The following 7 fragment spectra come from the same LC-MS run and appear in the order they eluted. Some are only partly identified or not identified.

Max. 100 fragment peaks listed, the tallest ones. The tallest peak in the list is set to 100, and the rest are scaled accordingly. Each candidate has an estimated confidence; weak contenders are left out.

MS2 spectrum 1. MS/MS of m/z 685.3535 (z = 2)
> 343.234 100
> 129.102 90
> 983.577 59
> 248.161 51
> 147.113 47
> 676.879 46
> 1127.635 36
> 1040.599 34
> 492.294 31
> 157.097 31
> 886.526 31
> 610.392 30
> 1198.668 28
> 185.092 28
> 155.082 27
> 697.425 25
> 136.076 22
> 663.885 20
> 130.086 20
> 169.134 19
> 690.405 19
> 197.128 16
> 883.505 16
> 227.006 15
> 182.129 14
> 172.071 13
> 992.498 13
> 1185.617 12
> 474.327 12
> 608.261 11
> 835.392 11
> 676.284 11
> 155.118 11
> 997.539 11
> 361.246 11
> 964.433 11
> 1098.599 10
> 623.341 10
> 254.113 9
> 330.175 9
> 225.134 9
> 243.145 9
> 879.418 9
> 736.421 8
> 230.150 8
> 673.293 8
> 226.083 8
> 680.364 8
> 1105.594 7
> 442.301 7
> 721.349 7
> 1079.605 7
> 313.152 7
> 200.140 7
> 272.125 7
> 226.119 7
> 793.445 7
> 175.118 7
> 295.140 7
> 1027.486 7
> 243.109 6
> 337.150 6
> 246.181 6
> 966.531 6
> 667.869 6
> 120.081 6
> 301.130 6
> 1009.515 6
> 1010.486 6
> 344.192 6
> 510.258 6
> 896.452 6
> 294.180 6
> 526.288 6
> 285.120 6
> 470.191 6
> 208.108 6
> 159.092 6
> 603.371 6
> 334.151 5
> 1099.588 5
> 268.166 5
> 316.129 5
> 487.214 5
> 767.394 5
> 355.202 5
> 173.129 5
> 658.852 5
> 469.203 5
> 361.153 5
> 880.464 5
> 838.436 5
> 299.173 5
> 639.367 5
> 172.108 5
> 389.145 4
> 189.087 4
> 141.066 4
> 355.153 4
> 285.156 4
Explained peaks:
- y1 +K, 147.113
- y2 +V, 246.181
- y3 +P, 343.234
- y4 +V, 442.301
- y6 +PA, 610.392
- y7 +S, 697.425
- y8 +W, 883.505
- y9 +N, 997.539
- y10 +T, 1098.599
- y11 +S, 1185.617
- b2 +SP, 185.092
- b3 +S, 272.125
- b5 +TN, 487.214
- b6 +W, 673.293
- b10, 1027.486
- y1-H2O, 129.102
- y1-NH3, 130.086
- b3-H2O, 254.113
- b5-H2O, 469.203
- b5-NH3, 470.191
- a2, 157.097
- PAV internal, 268.166
- imm. W, 159.092
Peptide candidates: {"SPSTNWSPAVPVK": 0.90}
Monoisotopic mass: 1368.7038 Da
Taxon: Homo sapiens
Measured neutral mass: 1368.692 Da

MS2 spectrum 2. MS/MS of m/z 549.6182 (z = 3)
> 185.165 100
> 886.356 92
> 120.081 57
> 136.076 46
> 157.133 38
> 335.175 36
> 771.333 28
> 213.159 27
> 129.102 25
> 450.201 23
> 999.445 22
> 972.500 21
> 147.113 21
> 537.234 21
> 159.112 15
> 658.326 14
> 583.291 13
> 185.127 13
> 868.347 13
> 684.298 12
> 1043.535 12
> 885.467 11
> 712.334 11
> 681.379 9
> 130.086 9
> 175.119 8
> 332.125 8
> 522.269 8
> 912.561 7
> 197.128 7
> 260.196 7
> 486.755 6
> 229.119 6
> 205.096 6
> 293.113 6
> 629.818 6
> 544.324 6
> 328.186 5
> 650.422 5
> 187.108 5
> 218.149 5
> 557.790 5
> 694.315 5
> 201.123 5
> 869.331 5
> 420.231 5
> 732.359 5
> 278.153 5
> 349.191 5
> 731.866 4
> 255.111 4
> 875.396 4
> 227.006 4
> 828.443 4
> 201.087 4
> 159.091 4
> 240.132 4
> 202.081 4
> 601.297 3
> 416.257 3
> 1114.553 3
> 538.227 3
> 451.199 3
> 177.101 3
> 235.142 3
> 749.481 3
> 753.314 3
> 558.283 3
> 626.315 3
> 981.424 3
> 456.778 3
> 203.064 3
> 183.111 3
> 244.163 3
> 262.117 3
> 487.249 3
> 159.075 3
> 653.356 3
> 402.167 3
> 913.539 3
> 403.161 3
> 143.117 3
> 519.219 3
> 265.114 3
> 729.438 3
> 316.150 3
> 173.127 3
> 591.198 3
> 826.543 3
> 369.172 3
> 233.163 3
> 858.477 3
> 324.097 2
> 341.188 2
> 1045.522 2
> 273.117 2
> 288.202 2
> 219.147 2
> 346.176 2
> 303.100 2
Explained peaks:
- y1 +R, 175.119
- y2 +L, 288.202
- y3 +Q, 416.257
- y4 +Q, 544.324
- y5 +H, 681.379
- y5(2+), 341.188
- y6 +F, 828.443
- y7 +G, 885.467
- y8 +S, 972.500
- y8(2+), 486.755
- y9 +A, 1043.535
- y9(2+), 522.269
- y10 +A, 1114.553
- y10(2+), 557.790
- y11(2+) +S, 601.297
- y12(2+) +G, 629.818
- y13(2+) +G, 658.326
- y14(2+) +F, 731.866
- b2 +AL, 185.127
- a2, 157.133
- GGS internal, 202.081
- FGG internal, 262.117
- GGSA internal, 273.117
- imm. F, 120.081
Peptide candidates: {"ALFGGSAASGFHQQLR": 0.99}
Monoisotopic mass: 1645.8325 Da
Taxon: Homo sapiens
Measured neutral mass: 1645.833 Da

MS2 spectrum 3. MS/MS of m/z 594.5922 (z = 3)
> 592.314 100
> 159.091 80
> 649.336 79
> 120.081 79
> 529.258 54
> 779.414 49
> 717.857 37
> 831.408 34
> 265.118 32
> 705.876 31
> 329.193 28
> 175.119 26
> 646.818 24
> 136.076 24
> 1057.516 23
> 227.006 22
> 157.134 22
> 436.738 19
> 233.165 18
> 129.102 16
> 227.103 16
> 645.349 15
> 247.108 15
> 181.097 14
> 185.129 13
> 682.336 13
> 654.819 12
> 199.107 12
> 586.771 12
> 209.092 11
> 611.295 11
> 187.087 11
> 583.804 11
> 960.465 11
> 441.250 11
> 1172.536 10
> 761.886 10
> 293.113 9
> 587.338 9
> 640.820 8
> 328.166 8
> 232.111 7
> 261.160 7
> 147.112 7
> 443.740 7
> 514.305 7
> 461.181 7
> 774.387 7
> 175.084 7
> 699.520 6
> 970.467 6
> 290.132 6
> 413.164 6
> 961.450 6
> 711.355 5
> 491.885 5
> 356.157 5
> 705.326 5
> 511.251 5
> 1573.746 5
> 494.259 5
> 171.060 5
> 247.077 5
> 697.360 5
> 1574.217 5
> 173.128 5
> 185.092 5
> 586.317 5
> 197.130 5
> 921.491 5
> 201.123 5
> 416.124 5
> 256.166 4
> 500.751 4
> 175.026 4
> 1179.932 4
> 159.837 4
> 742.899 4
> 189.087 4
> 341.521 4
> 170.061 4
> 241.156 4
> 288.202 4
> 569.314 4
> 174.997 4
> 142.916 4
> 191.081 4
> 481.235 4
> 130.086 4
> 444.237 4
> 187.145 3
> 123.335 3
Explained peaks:
- y1 +R, 175.119
- y3 +PG, 329.193
- y4 +K[Carbamidomethyl], 514.305
- y5 +M, 645.349
- y6 +E, 774.387
- y7 +G, 831.408
- y8 +E, 960.465
- y9 +P, 1057.516
- y9(2+), 529.258
- y10 +D, 1172.536
- y10(2+), 586.771
- b2 +EY, 293.113
- b3-H2O, 461.181
- a2, 265.118
- PEGE internal, 413.164
- imm. Y, 136.076
- imm. W, 159.091
Peptide candidates: {"EYWMDPEGEMK[Carbamidomethyl]PGR": 0.75}
Measured neutral mass: 1780.755 Da

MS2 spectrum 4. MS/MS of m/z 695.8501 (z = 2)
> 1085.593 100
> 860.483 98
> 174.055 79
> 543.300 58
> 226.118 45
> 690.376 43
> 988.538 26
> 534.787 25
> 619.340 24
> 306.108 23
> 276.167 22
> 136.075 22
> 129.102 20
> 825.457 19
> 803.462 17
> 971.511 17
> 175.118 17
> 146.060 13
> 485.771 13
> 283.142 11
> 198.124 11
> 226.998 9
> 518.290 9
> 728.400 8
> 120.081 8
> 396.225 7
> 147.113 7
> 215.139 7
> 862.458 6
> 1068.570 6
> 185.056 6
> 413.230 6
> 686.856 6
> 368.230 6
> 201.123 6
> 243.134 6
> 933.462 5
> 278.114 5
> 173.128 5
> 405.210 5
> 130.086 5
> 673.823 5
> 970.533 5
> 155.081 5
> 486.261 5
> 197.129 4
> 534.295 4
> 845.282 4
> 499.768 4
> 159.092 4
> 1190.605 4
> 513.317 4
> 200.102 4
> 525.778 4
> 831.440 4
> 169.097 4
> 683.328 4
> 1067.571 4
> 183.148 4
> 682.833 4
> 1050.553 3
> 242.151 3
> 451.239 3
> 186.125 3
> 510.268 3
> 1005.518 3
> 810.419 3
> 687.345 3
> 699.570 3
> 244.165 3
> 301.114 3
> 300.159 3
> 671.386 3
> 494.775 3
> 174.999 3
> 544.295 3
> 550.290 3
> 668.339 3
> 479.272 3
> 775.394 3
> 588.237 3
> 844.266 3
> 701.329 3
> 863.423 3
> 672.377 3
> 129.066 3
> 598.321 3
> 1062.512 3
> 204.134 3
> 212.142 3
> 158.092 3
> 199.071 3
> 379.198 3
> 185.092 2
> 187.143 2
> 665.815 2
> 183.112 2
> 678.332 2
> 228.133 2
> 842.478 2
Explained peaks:
- y1 +R, 175.118
- y2 +T, 276.167
- y3 +E, 405.210
- y4 +L, 518.290
- y5 +T, 619.340
- y6 +A, 690.376
- y7 +L, 803.462
- y8 +G, 860.483
- y9 +Q, 988.538
- y9(2+), 494.775
- y10 +P, 1085.593
- y10(2+), 543.300
- b2 +SW[Dioxidation], 306.108
- b5 +PQG, 588.237
- b6 +L, 701.329
- y1-NH3, 158.092
- y8-H2O, 842.478
- y9-H2O, 970.533
- y9-NH3, 971.511
- y9-H2O(2+), 485.771
- y9-NH3(2+), 486.261
- y10-H2O, 1067.571
- y10-NH3, 1068.570
- y10-H2O(2+), 534.295
- y10-NH3(2+), 534.787
- a2, 278.114
- precursor-NH3(2+), 687.345
- TL-CO internal, 187.143
- TL-H2O internal, 197.129
- PQ-CO internal, 198.124
- TL internal, 215.139
- PQ internal, 226.118
- GLA internal, 242.151
- LE internal, 243.134
- PQG internal, 283.142
- PQGL internal, 396.225
- imm. W, 159.092
Peptide candidates: {"SW[Dioxidation]PQGLATLETR": 0.90}
Monoisotopic mass: 1389.6888 Da
Taxon: Homo sapiens
Measured neutral mass: 1389.686 Da

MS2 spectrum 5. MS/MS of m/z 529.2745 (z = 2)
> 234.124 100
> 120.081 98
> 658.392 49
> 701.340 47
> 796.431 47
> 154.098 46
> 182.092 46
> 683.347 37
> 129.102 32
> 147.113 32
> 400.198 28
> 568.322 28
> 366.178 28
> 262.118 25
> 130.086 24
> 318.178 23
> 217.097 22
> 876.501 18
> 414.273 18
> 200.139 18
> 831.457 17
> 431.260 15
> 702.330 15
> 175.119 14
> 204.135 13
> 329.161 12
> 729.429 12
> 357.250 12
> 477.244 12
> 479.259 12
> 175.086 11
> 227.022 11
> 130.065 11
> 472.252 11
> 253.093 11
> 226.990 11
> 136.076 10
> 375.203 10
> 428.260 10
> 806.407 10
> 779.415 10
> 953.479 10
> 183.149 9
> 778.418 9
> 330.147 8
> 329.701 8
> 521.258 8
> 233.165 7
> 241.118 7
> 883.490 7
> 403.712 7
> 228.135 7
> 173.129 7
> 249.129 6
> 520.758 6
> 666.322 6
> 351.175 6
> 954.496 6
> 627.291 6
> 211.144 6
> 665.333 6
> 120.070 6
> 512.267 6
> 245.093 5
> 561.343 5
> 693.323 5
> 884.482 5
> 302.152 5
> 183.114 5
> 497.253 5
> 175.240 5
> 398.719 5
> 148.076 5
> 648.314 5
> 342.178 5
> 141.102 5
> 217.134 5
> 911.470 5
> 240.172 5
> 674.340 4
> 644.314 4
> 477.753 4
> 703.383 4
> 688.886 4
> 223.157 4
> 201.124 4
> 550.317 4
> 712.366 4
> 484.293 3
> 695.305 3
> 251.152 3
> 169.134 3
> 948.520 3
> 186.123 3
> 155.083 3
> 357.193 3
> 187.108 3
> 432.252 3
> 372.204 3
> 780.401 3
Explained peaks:
- y1 +K, 147.113
- y2 +G, 204.135
- y3 +N, 318.178
- y4 +I, 431.260
- y5 +H, 568.322
- y6 +D, 683.347
- y6(2+), 342.178
- y7 +L, 796.431
- y7(2+), 398.719
- y8(2+) +F, 472.252
- b2 +NF, 262.118
- b3 +L, 375.203
- b5 +DH, 627.291
- y1-H2O, 129.102
- y1-NH3, 130.086
- y2-H2O, 186.123
- y2-NH3, 187.108
- y6-H2O, 665.333
- y6-NH3, 666.322
- y7-H2O, 778.418
- b2-NH3, 245.093
- b3-H2O, 357.193
- a2, 234.124
- precursor-NH3(2+), 520.758
- LDH internal, 366.178
- LDHI internal, 479.259
- imm. F, 120.081
- precursor-NH3(2+) iso1, 521.258
Peptide candidates: {"NFLDHINGK": 0.99}
Monoisotopic mass: 1056.5352 Da
Taxon: Homo sapiens
Measured neutral mass: 1056.534 Da

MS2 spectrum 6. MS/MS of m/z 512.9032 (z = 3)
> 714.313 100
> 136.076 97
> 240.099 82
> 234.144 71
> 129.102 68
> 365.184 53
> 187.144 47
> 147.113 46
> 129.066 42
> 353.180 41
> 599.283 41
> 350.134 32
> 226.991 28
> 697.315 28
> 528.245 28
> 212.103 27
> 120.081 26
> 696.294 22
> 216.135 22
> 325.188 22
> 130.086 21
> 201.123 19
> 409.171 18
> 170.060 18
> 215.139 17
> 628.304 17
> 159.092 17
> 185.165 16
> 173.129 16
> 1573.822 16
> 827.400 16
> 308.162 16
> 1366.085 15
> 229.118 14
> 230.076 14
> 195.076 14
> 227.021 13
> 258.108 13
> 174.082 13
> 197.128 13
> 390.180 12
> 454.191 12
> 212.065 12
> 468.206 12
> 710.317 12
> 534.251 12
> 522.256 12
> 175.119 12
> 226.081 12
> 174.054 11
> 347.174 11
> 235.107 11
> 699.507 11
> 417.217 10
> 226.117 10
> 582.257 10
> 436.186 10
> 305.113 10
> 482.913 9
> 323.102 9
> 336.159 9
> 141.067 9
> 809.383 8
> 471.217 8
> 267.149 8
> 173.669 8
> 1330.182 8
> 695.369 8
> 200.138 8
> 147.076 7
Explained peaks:
- y1 +K, 147.113
- y2 +S, 234.144
- y3 +M, 365.184
- y4 +Y, 528.245
- y5 +A, 599.283
- y6 +D, 714.313
- y7 +L, 827.400
- b2 +[Glu->pyro-Glu]-EQ, 240.099
- b3 +L, 353.180
- b4 +D, 468.206
- b5 +N, 582.257
- b6 +Q, 710.317
- y1-H2O, 129.102
- y1-NH3, 130.086
- y2-H2O, 216.135
- y3-H2O, 347.174
- y6-H2O, 696.294
- y7-H2O, 809.383
- b3-NH3, 336.159
- a2, 212.103
- a3, 325.188
- LD-CO internal, 201.123
- LD internal, 229.118
- DN internal, 230.076
- AY internal, 235.107
- DAY internal, 350.134
- QLDN internal, 471.217
- imm. Y, 136.076
Peptide candidates: {"[Glu->pyro-Glu]-EQLDNQLDAYMSK": 0.50}
Measured neutral mass: 1535.688 Da

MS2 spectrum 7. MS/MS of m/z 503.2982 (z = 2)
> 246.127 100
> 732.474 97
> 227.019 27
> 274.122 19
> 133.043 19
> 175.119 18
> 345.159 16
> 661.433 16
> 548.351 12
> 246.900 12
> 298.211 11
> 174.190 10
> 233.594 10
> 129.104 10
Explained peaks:
- y1 +R, 175.119
- y4 +LFL, 548.351
- y5 +I, 661.433
- y6 +A, 732.474
- b2 +C[Carbamidomethyl]I, 274.122
- b3 +A, 345.159
- a1, 133.043
- a2, 246.127
- IAI internal, 298.211
Peptide candidates: {"C[Carbamidomethyl]IAILFLR": 0.99}
Monoisotopic mass: 1004.5841 Da
Taxon: Homo sapiens
Measured neutral mass: 1004.582 Da

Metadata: The sample was sourced from Homo sapiens. Digestion was done with trypsin. The fragmentation method was HCD, and the measurements were made on Orbitrap Exploris 480.